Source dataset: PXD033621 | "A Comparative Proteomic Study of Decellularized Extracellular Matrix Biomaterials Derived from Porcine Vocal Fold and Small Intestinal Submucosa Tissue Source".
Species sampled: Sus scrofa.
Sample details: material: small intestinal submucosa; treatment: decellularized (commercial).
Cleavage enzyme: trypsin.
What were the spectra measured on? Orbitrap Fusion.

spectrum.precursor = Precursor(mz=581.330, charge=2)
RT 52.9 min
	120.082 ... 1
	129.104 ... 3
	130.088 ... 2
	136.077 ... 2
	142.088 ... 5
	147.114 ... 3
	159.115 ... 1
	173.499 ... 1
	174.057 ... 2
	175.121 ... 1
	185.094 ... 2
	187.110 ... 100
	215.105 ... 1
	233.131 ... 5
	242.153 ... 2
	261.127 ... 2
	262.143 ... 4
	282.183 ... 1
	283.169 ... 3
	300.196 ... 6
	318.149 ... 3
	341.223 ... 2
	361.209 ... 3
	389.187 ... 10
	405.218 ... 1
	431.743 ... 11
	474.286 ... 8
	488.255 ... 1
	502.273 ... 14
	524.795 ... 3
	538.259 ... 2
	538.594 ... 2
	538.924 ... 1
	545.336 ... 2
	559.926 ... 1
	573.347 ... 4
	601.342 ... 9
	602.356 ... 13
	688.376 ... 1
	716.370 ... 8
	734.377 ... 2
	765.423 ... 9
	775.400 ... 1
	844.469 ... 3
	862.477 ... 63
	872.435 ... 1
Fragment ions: [(147.114, "y1 +K"), (262.143, "y2 +D"), (361.209, "y3 +V"), (545.336, "y5 +AL"), (602.356, "y6 +G"), (765.423, "y7 +Y"), (862.477, "y8 +P"), (431.743, "y8^2+"), (524.795, "y9^2+ +K[Carboxymethyl]"), (300.196, "b2 +LK[Carboxymethyl]"), (688.376, "b6"), (129.104, "y1-H2O"), (130.088, "y1-NH3"), (844.469, "y8-H2O"), (282.183, "b2-H2O"), (283.169, "b2-NH3"), (187.110, "internal VD-CO"), (215.105, "internal VD"), (233.131, "internal PY-CO"), (242.153, "internal GAL"), (261.127, "internal PY"), (318.149, "internal PYG"), (341.223, "internal GALV"), (389.187, "internal PYGA"), (405.218, "internal YGAL"), (502.273, "internal PYGAL"), (601.342, "internal PYGALV"), (136.077, "Imm-Y")]
Leading candidate: LK[Carboxymethyl]PYGALVDK
Match confidence: likely, 75%